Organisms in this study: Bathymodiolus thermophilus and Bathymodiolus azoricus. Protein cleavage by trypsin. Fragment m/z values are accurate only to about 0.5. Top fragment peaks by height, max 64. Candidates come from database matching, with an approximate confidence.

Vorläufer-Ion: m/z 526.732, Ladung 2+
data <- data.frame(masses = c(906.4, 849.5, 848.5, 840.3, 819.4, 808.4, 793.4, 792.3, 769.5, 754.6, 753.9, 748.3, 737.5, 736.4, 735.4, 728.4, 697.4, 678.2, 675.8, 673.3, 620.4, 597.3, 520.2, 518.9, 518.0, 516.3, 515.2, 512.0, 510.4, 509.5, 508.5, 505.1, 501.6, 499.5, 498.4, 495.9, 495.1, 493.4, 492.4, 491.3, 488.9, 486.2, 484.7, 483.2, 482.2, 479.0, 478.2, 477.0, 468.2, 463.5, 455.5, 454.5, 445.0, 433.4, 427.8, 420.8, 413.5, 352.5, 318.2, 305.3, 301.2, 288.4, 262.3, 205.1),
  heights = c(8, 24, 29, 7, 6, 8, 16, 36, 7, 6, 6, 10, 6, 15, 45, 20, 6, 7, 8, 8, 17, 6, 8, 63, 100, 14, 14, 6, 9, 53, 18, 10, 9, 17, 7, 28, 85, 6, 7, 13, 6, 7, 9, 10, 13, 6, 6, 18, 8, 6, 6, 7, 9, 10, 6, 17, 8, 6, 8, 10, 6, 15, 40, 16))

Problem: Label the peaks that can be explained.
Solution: 305.3 y3 +ASK | 491.3 y5 +GE | 620.4 y6 +E | 735.4 y7 +D | 848.5 y8 +L | 498.4 y9++ +M(ox) | 205.1 b2 +GM(ox) | 318.2 b3 +L | 433.4 b4 +D | 748.3 b7 +EGE | 819.4 b8 +A | 906.4 b9 +S | 518.0 precursor-H2O++ | 736.4 y7 M+1

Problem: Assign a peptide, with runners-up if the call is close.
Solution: GM(ox)LDEGEASK (confidence 0.99)

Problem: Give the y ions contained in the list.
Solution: y3, y5, y6, y7, y8 and y9.

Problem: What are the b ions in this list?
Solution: b2, b3, b4, b7, b8 and b9.

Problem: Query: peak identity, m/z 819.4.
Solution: m/z 819.4 = b8; the first 8 residues (GMLDEGEA), charge 1+.